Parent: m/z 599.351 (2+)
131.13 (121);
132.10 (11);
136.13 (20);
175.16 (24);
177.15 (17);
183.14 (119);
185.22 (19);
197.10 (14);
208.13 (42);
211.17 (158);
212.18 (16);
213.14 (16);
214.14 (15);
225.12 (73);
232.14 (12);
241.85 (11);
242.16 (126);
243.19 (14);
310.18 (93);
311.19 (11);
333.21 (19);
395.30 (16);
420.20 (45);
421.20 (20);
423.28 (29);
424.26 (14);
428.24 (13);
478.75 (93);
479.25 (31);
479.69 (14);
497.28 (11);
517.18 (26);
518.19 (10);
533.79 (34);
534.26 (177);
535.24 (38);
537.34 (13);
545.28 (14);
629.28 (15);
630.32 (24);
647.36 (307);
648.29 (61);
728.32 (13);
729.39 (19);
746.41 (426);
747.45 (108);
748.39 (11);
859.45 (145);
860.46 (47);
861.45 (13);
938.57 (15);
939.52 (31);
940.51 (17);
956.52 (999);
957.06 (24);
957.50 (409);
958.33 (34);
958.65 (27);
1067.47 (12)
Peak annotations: 175.16 [y1]; 232.14 [y2]; 333.21 [y3]; 420.20 [y4]; 534.26 [y5]; 647.36 [y6]; 746.41 [y7]; 859.45 [y8]; 956.52 [y9]; 478.75 [y9²⁺]; 242.16 [b2]; 517.18 [y5-NH3]; 630.32 [y6-NH3]; 939.52 [y9-NH3]; 533.79 [y10-H2O²⁺]; 225.12 [b2-NH3]; 518.19 [y5-NH3 M+1]; 535.24 [y5 M+1]; 648.29 [y6 M+1]; 747.45 [y7 M+1]; 860.46 [y8 M+1]; 940.51 [y9-NH3 M+1]
Suggested sequence: LQPLVLNSTGR
Reliability: 99%
Also possible: none close
Mods: none
Calculated monoisotopic mass: 1196.6877 Da
Intensity explained: 66%
Cleavages seen: 9 of 10
From protein: Sulfotransferase (Tery_1481, Q115Q4)
Organism: Trichodesmium erythraeum
Neutral mass: 1196.687 Da
Order taken from the database: L1-Q2

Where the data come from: The sample was sourced from Trichodesmium erythraeum IMS101. Sample conditions: strain: IMS101. Protease used: trypsin. Mass spectrometer used: Orbitrap Fusion. Low-resolution MS/MS; allow 0.5 m/z on fragment masses.